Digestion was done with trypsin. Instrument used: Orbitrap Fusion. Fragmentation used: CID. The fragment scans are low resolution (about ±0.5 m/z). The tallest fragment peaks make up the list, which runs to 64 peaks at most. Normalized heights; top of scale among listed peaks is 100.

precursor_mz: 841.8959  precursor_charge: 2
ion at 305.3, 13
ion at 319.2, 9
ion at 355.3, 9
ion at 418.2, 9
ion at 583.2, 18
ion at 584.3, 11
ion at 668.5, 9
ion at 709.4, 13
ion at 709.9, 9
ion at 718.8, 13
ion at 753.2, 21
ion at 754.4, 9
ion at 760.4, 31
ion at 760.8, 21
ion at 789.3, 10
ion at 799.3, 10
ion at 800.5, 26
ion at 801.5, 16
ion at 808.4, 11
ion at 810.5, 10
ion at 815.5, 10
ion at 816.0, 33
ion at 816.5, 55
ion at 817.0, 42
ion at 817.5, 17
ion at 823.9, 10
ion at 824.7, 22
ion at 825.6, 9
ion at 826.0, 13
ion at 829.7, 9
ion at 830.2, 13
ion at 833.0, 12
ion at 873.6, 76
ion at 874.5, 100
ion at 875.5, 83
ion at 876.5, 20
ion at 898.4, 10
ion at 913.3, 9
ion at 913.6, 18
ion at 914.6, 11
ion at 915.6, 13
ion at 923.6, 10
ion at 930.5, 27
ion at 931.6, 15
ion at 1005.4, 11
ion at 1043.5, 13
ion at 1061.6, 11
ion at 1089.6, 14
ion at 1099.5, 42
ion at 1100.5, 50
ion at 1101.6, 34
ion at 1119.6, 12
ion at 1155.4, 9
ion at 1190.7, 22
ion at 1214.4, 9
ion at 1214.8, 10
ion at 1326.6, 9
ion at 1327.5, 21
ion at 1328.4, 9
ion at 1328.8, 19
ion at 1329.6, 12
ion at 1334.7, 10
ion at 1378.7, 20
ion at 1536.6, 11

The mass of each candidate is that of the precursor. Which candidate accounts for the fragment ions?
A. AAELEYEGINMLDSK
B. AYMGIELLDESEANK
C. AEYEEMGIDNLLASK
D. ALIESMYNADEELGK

Option C: AEYEEMGIDNLLASK. Number of matched b and y ions: 2 for A, 1 for B, 12 for C and 3 for D.

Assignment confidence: almost certain, 99%
Interpreted peaks: 873.6 -> y8, 760.4 -> y7, 930.5 -> y9, 1190.7 -> y11, 753.2 -> b6, 1378.7 -> b12, 913.6 -> y9-NH3, 931.6 -> y9 M+1, 1043.5 -> y10-H2O, 305.3 -> y3, 833.0 -> prec-H2O++, 1061.6 -> y10, 914.6 -> y9-NH3 M+1, 1536.6 -> b14, 810.5 -> b7, 418.2 -> y4, 754.4 -> b6 M+1